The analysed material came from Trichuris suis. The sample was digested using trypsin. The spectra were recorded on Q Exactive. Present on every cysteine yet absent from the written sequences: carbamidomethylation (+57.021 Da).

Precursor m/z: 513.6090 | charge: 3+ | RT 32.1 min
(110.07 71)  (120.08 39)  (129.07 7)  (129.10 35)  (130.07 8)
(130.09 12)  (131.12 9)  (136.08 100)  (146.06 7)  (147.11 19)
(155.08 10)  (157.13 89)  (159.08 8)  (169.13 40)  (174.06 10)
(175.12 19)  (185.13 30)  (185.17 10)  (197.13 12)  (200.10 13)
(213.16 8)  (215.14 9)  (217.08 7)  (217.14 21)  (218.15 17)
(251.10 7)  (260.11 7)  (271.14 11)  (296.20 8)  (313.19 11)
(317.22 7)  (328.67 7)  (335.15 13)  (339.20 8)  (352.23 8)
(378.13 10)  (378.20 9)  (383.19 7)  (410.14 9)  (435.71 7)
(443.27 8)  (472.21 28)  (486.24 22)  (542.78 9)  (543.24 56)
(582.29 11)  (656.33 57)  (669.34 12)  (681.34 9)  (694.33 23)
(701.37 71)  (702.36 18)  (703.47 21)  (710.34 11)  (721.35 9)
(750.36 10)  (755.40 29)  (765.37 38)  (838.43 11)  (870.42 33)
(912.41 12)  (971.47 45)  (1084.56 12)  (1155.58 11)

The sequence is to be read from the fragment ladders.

The neutral mass of the precursor (m/z 513.6090, 3+) is 1537.805 Da.

For the y series, read from the C-terminus and start from water plus a proton (19.018):
y1 175.12: +156.10 = R
y2 335.15: +160.03 = C(+57.02)
y3 472.21: +137.06 = H
y4 543.24: +71.03 = A
y5 656.33: +113.09 = L/I
y6 755.40: +99.07 = V
y7 870.42: +115.02 = D
y8 971.47: +101.05 = T
y9 1084.56: +113.09 = L/I
y10 1155.58: +71.02 = A
From the last y ion to the intact peptide (MH+): 383.23 = a gap, left open

The b series goes from the N-terminus, and its starting value is a proton (1.007):
b2 185.13: +184.12 = a gap consistent with A + L/I
b3 313.19: +128.06 = Q

b 313.19 plus y 1155.58 differs from the neutral mass plus two protons by 71.05 = A

So far the sequence reads [184.12]QAALTDVLAHCR, with masses in place of the unread parts. Each L may be isoleucine.

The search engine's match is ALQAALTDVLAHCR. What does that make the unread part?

AL accounts for the 184.12 gap (calc. 184.121).
Whole peptide: calculated 1537.803 Da, measured 1537.805.

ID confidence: high
Peak identities:
imm(H): 110.07
a2: 157.13
y1: 175.12
b2: 185.13
internal-VL-28: 185.17
internal-LT-18: 197.13
internal-QA: 200.10
internal-VL: 213.16
internal-LT: 215.14
internal-TD: 217.08
internal-QAA: 271.14
b3: 313.19
y5^2: 328.67
y2: 335.15
y6^2: 378.20
y7^2: 435.71
y3: 472.21
y8^2: 486.24
y9^2: 542.78
y4: 543.24
y5: 656.33
y12-17^2: 669.34
y6: 755.40
y7: 870.42
y8: 971.47
y9: 1084.56
y10: 1155.58